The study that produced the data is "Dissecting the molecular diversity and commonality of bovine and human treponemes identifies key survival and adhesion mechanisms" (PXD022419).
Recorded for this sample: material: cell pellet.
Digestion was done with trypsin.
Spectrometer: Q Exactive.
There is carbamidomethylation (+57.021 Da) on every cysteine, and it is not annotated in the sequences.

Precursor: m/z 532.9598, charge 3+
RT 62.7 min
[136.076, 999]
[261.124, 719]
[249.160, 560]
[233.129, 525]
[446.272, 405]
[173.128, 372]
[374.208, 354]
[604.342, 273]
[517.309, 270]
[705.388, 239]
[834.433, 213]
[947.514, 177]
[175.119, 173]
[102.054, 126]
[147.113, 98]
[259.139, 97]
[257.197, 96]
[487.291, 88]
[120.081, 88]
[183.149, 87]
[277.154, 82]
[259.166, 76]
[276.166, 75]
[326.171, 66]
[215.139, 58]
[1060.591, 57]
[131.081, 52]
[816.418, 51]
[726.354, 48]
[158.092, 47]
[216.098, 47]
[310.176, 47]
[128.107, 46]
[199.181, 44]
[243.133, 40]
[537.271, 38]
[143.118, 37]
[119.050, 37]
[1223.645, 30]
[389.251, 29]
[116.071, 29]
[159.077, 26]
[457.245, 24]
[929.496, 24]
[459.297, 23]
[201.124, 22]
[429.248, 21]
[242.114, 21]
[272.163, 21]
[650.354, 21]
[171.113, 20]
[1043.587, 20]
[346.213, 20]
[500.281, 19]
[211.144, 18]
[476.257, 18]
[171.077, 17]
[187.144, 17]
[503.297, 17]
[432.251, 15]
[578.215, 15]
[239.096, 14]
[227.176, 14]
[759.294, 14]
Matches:
- YIPYIIETSAGLTR	very strong, 99%
PTMs: none
Formula: C74H117N17O22
Monoisotopic mass: 1595.8559 Da
Bonds covered: 12 of 13
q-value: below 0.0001
Fragment assignments: Imm-E at 102.054 | internal-SA-CO at 131.081 | Imm-Y at 136.076 | internal-GL-CO at 143.118 | y1-NH3+ at 158.092 | internal-SA at 159.077 | internal-GL at 171.113 | y1+ at 175.119 | internal-IP-CO at 183.149 | internal-LT-CO at 187.144 | internal-II-CO at 199.181 | internal-IP at 211.144 | internal-LT at 215.139 | internal-SAG at 216.098 | internal-II at 227.176 | internal-PY-CO at 233.129 | internal-IE at 243.133 | a2+ at 249.160 | internal-PY at 261.124 | y2+ at 276.166 | b2+ at 277.154 | a3+ at 346.213 | b3+ at 374.208 | y3+ at 389.251 | y4-NH3+ at 429.248 | y4+ at 446.272 | internal-IPYI at 487.291 | y5-NH3+ at 500.281 | y5+ at 517.309 | b4+ at 537.271 | y6+ at 604.342 | b5+ at 650.354 | y7+ at 705.388 | y8-H2O+ at 816.418 | y8+ at 834.433 | y9-H2O+ at 929.496 | y9+ at 947.514 | y10+ at 1060.591